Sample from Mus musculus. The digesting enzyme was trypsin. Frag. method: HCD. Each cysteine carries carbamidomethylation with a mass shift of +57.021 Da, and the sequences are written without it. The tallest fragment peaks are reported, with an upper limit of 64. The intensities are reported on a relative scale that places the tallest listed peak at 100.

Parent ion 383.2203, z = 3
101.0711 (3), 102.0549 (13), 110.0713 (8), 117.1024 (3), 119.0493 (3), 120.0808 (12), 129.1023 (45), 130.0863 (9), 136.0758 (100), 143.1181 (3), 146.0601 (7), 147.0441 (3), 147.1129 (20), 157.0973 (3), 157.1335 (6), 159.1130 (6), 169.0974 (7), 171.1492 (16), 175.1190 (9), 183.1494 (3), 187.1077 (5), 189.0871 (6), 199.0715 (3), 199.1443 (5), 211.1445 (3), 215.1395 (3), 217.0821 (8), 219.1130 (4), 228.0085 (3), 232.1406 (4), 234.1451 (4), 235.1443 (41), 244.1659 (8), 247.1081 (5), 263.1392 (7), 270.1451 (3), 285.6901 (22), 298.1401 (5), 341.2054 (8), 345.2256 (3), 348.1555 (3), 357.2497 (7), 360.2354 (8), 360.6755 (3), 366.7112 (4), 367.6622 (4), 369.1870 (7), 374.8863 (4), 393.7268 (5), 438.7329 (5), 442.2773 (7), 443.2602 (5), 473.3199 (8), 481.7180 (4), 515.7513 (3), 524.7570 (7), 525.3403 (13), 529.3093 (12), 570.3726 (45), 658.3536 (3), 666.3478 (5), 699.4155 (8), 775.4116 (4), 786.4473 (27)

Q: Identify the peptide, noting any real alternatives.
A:
* YVVSEPLGRK (confidence 0.99)

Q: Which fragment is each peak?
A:
ion	m/z
Imm-E	102.0549
y1-H2O	129.1023
y1-NH3	130.0863
Imm-Y	136.0758
y1	147.1129
VS-CO internal	159.1130
VS-H2O internal	169.0974
VV-CO internal	171.1492
PL-CO internal	183.1494
VS internal	187.1077
SE-CO internal	189.0871
SE-H2O internal	199.0715
VV internal	199.1443
PL internal	211.1445
SE internal	217.0821
a2	235.1443
b2	263.1392
y5²⁺	285.6901
y6-H2O²⁺	341.2054
y3	360.2354
y7²⁺	393.7268
y8²⁺	443.2602
y4	473.3199
y5	570.3726
y6	699.4155
y7	786.4473

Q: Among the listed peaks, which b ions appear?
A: b2.

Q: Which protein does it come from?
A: Deoxyribonuclease-1 (Dnase1, P49183), residues 87 to 96.

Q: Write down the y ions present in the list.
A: y1, y3, y4, y5, y6, y7 and y8.